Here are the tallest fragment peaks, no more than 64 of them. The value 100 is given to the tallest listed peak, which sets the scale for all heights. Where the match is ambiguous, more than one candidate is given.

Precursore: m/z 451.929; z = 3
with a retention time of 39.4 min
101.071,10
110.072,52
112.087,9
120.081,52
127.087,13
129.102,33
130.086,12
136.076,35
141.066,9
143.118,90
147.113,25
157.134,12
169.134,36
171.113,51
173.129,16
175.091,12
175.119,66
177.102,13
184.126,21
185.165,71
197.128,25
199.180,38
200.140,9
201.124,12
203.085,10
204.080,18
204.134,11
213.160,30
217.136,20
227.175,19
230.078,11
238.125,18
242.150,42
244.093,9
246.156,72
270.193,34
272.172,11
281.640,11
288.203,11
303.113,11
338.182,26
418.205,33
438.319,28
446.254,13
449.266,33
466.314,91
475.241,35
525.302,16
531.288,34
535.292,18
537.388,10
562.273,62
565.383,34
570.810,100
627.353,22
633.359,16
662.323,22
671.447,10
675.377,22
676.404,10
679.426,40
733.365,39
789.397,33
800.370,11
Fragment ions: 466.314 is b4+, 175.119 is y1+, 562.273 is y4+, 110.072 is H immonium, 679.426 is b6+, 475.241 is y3+, 136.076 is Y immonium, 270.193 is b2+, 565.383 is b5+, 789.397 is y6+, 438.319 is a4+, 338.182 is y2+, 184.126 is b3++, 238.125 is y3++, 127.087 is b2-NH3++, 446.254 is p-NH3+++, 281.640 is y4++, 537.388 is a5+, 112.087 is R-NH3 immonium
Rank 1: RIPVVNLSHYR (prob. 99%)
Matched intensity: 35%; Bonds covered: 9 of 10; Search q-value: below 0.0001; Protein's organism: Myxococcus xanthus; Order not fixed by the main ion series: R1-I2

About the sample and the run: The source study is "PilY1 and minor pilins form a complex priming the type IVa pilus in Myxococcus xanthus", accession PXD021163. Source organism: Myxococcus xanthus DK 1622. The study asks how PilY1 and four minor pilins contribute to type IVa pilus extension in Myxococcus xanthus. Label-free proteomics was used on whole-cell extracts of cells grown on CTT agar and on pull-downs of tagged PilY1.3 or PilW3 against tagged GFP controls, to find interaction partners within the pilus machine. Recorded for this sample: strain: DK1622 derivative. The proteins were cleaved with trypsin. Analysis was carried out on Q Exactive.